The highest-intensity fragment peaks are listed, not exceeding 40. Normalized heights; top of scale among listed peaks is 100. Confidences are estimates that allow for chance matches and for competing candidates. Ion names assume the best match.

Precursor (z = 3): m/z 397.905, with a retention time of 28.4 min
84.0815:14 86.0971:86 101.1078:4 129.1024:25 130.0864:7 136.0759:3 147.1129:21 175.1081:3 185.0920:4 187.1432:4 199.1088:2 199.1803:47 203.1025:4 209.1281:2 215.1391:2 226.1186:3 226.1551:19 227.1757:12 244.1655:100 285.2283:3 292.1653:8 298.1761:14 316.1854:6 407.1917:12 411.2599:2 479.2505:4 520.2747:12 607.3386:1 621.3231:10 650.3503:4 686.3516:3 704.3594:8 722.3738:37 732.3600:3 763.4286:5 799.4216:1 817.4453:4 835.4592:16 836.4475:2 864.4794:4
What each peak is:
y1	147.1129
y2	244.1655
y5	650.3503
y6	763.4286
y7	864.4794
b2	227.1757
y1-H2O	129.1024
y1-NH3	130.0864
y2-H2O	226.1551
b4-H2O	411.2599
a2	199.1803
int(TT-CO)	175.1081
int(TT-H2O)	185.0920
int(LT-CO)	187.1432
int(TT)	203.1025
int(LT)	215.1391
int(YK)	292.1653
int(LTT-H2O)	298.1761
int(LTT)	316.1854
int(YKD)	407.1917
int(TTLY)	479.2505
int(LYKD)	520.2747
immonium K-NH3	84.0815
immonium L/I	86.0971
immonium K	101.1078
immonium Y	136.0759
Match: LLTTLYKDPK - 99%
Modified residues: none; Chemical formula: C56H94N12O16; Calculated monoisotopic mass: 1190.6911 Da; Matched intensity: 82%; Bonds covered: 6 of 9; Precursor neutral mass: 1190.693 Da; Order taken from the database: Y6-D8

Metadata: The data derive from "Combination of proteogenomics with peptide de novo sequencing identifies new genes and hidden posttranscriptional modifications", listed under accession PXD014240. This one is from Sordaria macrospora. Recorded for this sample: strain: R19027 (wild type); genotype: wild type; genome: PRJNA391581; material: mycelium; time: 7 days; medium: BMM liquid medium; method: trypsin digestion, pH 8. The proteins were cleaved with trypsin.